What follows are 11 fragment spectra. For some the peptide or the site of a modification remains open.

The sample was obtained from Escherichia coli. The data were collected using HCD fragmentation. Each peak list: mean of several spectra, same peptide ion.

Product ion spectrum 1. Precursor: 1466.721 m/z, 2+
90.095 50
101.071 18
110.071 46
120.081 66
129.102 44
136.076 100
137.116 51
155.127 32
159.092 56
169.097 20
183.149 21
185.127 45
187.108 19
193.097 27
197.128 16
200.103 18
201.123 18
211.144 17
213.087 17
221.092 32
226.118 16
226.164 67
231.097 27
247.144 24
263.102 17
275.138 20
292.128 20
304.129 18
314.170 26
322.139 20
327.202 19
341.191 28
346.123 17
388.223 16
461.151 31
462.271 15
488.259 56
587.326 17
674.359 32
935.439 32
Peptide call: GYAWLDTGTHQSLIEASNFIATIEER[Label:13C(6)15N(4)]
Match confidence: 60%
Other contenders: -
Ions assigned:
| m/z | ion |
|---|---|
| 101.071 | immonium Q |
| 110.071 | immonium H |
| 120.081 | immonium F |
| 136.076 | immonium Y |
| 159.092 | immonium W |
| 185.127 | y1 |
| 193.097 | a2 |
| 221.092 | b2 |
| 292.128 | b3 |
| 314.170 | y2 |

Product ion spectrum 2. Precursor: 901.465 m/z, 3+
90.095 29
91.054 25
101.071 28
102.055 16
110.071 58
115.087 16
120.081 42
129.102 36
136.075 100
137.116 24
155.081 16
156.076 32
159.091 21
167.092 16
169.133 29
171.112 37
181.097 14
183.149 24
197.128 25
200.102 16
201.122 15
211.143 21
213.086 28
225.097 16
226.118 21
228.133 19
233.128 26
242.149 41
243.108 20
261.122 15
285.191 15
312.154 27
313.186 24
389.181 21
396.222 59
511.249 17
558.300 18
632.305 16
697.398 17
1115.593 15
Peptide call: KGAELANSF[Nitro]KPDVIIALGGGSPMDAAK
Match confidence: 60%
Other contenders: KIFAQLNLHAAEVEGDSFHRYTR 5%
The fragments do not clearly separate these candidates.
Ions assigned (best match):
| m/z | ion |
|---|---|
| 102.055 | immonium E |
| 120.081 | b3-18^2 |
| 129.102 | y1-18 |
| 201.122 | y2-17 |
| 632.305 | y6 |

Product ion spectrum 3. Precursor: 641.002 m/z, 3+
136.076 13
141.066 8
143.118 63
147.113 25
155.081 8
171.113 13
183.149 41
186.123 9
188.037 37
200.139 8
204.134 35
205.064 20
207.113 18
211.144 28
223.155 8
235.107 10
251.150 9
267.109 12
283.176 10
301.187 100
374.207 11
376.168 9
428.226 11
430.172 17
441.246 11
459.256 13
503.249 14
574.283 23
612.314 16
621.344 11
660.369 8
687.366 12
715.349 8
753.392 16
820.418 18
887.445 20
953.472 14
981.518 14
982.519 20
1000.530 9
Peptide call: [Acetyl]-KVVMTGPSKDNTPMFVK
Match confidence: 30%
Other contenders: KVVMTGPSK[Acetyl]DNTPMFVK 15%; K[Acetyl]VVMTGPSKDNTPMFVK 10%
These differ only in where the modification sits.
Ions assigned (best match):
| m/z | ion |
|---|---|
| 143.118 | a1 |
| 147.113 | y1 |
| 171.113 | b1 |
| 621.344 | y5 |

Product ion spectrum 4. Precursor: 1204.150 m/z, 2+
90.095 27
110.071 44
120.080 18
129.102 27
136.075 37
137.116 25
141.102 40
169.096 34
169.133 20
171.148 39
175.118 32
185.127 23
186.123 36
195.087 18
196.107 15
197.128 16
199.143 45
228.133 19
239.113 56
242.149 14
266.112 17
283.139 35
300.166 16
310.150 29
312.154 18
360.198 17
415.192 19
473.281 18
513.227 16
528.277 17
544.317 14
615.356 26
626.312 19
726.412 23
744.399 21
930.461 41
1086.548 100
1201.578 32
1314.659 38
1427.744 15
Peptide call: VVINK[Label:13C(6)15N(2)]DTTTIIDGVGEEAAIQGR
Match confidence: 99%
Other contenders: -
Modifications: a heavy SILAC label on K5; Molecular formula: C96[13C]6H175N27[15N]2O37; Calculated monoisotopic mass: 2406.2846 Da; Backbone bonds with an ion: 12 of 22; Protein's organism: Escherichia coli
Ions assigned:
| m/z | ion |
|---|---|
| 171.148 | a2 |
| 175.118 | y1 |
| 185.127 | int. AI |
| 199.143 | b2 |
| 228.133 | int. IN |
| 242.149 | int. IQ |
| 360.198 | y3 |
| 473.281 | y4 |
| 544.317 | y5 |
| 615.356 | y6 |
| 744.399 | y7 |
| 930.461 | y9 |
| 1086.548 | y11 |
| 1201.578 | y12 |
| 1314.659 | y13 |
| 1427.744 | y14 |

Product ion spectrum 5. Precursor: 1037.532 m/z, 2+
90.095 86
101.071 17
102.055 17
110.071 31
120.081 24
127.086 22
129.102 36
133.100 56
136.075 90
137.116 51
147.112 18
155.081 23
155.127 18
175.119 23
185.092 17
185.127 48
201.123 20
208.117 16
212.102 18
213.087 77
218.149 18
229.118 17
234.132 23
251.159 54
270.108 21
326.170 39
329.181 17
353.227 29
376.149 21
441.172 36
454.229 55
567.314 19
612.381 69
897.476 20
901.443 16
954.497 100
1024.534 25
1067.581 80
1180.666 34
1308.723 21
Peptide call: AK[Carboxy]YPDLQIIGGNVATAAGAR[Carboxy]
Match confidence: 60%
Other contenders: DIGKHFSVNQM[Oxidation]INKEAVK 15%
The fragments do not clearly separate these candidates.
Ions assigned (best match):
| m/z | ion |
|---|---|
| 101.071 | immonium Q |
| 136.075 | immonium Y |

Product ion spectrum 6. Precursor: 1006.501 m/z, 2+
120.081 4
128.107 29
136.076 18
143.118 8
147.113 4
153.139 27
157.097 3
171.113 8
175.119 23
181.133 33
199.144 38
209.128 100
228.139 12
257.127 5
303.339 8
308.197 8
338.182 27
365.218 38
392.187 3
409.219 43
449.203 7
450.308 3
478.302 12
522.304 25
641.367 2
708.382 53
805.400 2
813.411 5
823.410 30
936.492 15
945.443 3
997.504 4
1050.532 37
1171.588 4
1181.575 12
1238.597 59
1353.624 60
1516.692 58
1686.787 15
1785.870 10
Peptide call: [Acetyl]-LAVGLYDGMNLDWLAYR
Match confidence: 99%
Other contenders: -
Modifications: acetylation on the N-terminus; Molecular formula: C93H138N22O26S; Calculated monoisotopic mass: 2010.9873 Da; Backbone bonds with an ion: 14 of 16; Protein's organism: Escherichia coli
Ions assigned:
| m/z | ion |
|---|---|
| 128.107 | a1 |
| 136.076 | immonium Y |
| 143.118 | int. AV-28 |
| 157.097 | int. VG |
| 171.113 | int. AV |
| 175.119 | y1 |
| 199.144 | a2 |
| 209.128 | b2-18 |
| 308.197 | b3-18 |
| 338.182 | y2 |
| 365.218 | b4-18 |
| 392.187 | int. LYD |
| 409.219 | y3 |
| 449.203 | int. GLYD |
| 478.302 | b5-18 |
| 522.304 | y4 |
| 641.367 | b6-18 |
| 708.382 | y5 |
| 805.400 | y6-18 |
| 813.411 | b8-18 |
| 823.410 | y6 |
| 936.492 | y7 |
| 1050.532 | y8 |
| 1171.588 | b11-18 |
| 1181.575 | y9 |
| 1238.597 | y10 |
| 1353.624 | y11 |
| 1516.692 | y12 |
| 1686.787 | y14 |
| 1785.870 | y15 |

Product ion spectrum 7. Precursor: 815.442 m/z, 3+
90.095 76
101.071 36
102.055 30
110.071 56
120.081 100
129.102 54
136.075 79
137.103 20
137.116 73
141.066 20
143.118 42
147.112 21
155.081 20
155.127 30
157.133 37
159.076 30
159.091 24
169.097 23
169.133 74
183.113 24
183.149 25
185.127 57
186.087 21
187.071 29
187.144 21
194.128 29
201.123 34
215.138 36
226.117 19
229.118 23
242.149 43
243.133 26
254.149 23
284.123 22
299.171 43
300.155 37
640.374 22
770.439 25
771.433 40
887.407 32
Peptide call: ALLDNNIVPVINENDAVATAEIK[Label:13C(6)15N(2)]
Match confidence: 60%
Other contenders: -
Ions assigned:
| m/z | ion |
|---|---|
| 102.055 | immonium E |
| 137.116 | y1-18 |
| 155.127 | y1 |
| 157.133 | a2 |
| 185.127 | b2 |
| 640.374 | y6 |

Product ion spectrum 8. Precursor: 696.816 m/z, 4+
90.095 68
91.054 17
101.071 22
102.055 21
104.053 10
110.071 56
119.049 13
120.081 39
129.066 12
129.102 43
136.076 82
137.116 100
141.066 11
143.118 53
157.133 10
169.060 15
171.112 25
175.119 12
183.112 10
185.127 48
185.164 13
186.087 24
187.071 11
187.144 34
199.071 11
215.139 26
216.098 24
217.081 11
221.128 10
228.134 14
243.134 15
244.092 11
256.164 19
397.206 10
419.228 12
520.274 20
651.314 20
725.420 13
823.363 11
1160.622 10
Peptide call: AVGLHYFSK[Label:13C(6)15N(2)]GNGEDSYGGNGDMTYAR[Label:13C(6)15N(4)]
Match confidence: 90%
Other contenders: -
Modifications: a heavy SILAC label on K9 and a heavy SILAC label on R26; Molecular formula: C107[13C]12H172N28[15N]6O41S; Calculated monoisotopic mass: 2783.2365 Da; Backbone bonds with an ion: 8 of 25
Ions assigned:
| m/z | ion |
|---|---|
| 102.055 | immonium E |
| 104.053 | immonium M |
| 110.071 | immonium H |
| 120.081 | immonium F |
| 136.076 | immonium Y |
| 143.118 | a2 |
| 169.060 | int. GE-18 |
| 171.112 | b2 |
| 185.127 | y1 |
| 187.071 | int. GE |
| 228.134 | b3 |
| 256.164 | y2 |
| 419.228 | y3 |
| 520.274 | y4 |
| 651.314 | y5 |
| 823.363 | y7 |

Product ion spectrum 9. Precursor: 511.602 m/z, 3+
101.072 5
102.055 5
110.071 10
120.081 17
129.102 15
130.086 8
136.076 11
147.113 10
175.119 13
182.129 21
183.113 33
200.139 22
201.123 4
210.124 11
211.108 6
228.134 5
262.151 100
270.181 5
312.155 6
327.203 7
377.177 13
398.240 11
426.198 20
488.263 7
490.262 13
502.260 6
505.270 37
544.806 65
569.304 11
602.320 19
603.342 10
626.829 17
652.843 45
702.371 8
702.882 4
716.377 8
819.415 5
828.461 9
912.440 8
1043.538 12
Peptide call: Q[Deamidated]VTDLRSELLDSR
Match confidence: 99%
Other contenders: -
Modifications: deamidation on Q1; Molecular formula: C63H109N19O25; Calculated monoisotopic mass: 1531.7842 Da; Backbone bonds with an ion: 11 of 12; Protein's organism: Escherichia coli
Ions assigned:
| m/z | ion |
|---|---|
| 102.055 | a1 |
| 175.119 | y1 |
| 201.123 | a2 |
| 211.108 | b2-18 |
| 262.151 | y2 |
| 312.155 | b3-18 |
| 377.177 | y3 |
| 488.263 | y8^2 |
| 490.262 | y4 |
| 544.806 | y9^2 |
| 602.320 | y10^2 |
| 603.342 | y5 |
| 652.843 | y11^2 |
| 702.371 | y12^2 |
| 702.882 | y12^2 iso1 |
| 819.415 | y7 |
| 912.440 | b8-18 |
| 1043.538 | b9 |

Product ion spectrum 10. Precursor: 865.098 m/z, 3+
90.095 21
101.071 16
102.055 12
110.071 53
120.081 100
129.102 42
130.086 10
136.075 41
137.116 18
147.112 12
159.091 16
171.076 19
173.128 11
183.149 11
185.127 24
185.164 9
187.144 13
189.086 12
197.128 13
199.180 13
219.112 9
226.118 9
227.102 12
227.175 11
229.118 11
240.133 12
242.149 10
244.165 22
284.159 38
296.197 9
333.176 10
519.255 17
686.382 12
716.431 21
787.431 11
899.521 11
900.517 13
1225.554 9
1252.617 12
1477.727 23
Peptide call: STLLSLVTGDHPQGYSN[Deamidated]DLTLFGR[Deamidated]
Match confidence: 30%
Other contenders: STLLSLVTGDHPQ[Deamidated]GYSNDLTLFGR[Deamidated] 25%
These differ only in where the modification sits.
Ions assigned (best match):
| m/z | ion |
|---|---|
| 101.071 | immonium Q |
| 110.071 | immonium H |
| 120.081 | immonium F |
| 136.075 | immonium Y |
| 171.076 | b2-18 |
| 189.086 | b2 |
| 284.159 | b3-18 |

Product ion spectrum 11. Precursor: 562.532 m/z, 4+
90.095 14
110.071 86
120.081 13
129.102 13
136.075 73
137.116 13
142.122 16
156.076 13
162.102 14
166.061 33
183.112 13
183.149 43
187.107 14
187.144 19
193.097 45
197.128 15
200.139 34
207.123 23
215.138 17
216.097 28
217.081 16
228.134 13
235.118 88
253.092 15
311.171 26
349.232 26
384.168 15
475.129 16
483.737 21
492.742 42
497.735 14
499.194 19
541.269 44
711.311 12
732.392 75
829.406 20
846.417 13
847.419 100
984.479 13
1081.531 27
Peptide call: ITNITDVTPIPHNGC[Carboxymethyl]R[Carboxymethyl]PPK[Carboxymethyl]
Match confidence: 60%
Other contenders: -
Ions assigned:
| m/z | ion |
|---|---|
| 110.071 | immonium H |
| 187.107 | y1-18 |
| 187.144 | a2 |
| 197.128 | b2-18 |
| 215.138 | b2 |
| 311.171 | b3-18 |